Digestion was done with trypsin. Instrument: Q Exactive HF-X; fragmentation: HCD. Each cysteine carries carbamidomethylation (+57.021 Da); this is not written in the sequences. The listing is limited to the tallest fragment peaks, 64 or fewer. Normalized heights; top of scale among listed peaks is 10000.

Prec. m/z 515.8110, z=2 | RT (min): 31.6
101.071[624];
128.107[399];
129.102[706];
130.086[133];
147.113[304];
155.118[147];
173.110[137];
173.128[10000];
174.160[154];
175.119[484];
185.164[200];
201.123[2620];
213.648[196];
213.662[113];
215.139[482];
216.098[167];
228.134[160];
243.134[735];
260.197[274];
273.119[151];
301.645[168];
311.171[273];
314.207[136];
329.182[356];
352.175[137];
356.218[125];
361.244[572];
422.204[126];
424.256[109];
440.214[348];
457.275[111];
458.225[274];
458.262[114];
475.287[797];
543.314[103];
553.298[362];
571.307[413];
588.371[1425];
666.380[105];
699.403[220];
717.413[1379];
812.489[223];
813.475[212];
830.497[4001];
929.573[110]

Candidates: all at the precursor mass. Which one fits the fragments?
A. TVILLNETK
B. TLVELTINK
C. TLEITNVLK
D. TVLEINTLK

D, i.e. TVLEINTLK. Compare the matched b and y ions: 6 for A, 7 for B, 5 for C and 10 for D.

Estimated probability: 0.99
Ion assignments:
129.102 → y(1)-H2O
130.086 → y(1)-NH3
147.113 → y(1)
173.128 → a(2)
201.123 → b(2)
215.139 → internal TL
216.098 → internal NT
228.134 → internal IN
243.134 → internal LE
260.197 → y(2)
311.171 → internal INT-H2O
314.207 → b(3)
329.182 → internal INT
356.218 → internal LEI
361.244 → y(3)
457.275 → y(4)-H2O
458.225 → internal EINT
458.262 → y(4)-NH3
475.287 → y(4)
588.371 → y(5)
699.403 → y(6)-H2O
717.413 → y(6)
812.489 → y(7)-H2O
813.475 → y(7)-NH3
830.497 → y(7)
929.573 → y(8)